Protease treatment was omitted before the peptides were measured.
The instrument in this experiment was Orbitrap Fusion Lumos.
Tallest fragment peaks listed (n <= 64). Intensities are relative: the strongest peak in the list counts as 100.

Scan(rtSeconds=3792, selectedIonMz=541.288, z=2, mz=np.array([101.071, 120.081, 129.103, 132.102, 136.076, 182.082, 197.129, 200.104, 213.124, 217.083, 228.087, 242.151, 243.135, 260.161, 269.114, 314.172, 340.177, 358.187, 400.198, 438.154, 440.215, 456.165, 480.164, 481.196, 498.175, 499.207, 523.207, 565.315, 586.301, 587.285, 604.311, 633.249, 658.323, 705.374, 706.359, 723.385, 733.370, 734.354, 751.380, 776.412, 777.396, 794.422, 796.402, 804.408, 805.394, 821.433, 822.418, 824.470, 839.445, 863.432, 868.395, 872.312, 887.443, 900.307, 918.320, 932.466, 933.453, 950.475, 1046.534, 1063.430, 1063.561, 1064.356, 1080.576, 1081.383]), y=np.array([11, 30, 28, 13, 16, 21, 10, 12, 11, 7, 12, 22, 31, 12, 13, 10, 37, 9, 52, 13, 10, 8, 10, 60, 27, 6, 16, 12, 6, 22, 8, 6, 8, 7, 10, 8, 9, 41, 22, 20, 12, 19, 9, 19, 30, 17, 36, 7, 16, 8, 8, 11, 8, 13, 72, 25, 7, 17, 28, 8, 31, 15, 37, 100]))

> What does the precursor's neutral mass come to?
Neutral mass: 1080.561 Da; formula: (m/z − 1.00728) × 2.

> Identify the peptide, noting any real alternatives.
QEKAFFAQL (prob. 0.99)

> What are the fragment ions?
101.071: a1 | 120.081: immonium F | 132.102: y1 | 242.151: y2-H2O | 243.135: y2-NH3 | 260.161: y2 | 314.172: y3-NH3 | 440.215: b4-NH3 | 586.301: b5-H2O | 587.285: b5-NH3 | 604.311: b5 | 723.385: a6 | 733.370: b6-H2O | 734.354: b6-NH3 | 751.380: b6 | 794.422: a7 | 804.408: b7-H2O | 805.394: b7-NH3 | 822.418: b7 | 824.470: y7 | 932.466: b8-H2O | 933.453: b8-NH3 | 950.475: b8

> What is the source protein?
Nuclear factor erythroid 2-related factor 2 (NFE2L2, Q16236), residues 66 to 74.

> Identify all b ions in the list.
b5, b6, b7 and b8.

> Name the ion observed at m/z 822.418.
The peak at m/z 822.418 is the ion b7, which here means the first 7 residues (QEKAFFA), charge 1+.

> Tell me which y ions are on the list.
y1, y2 and y7.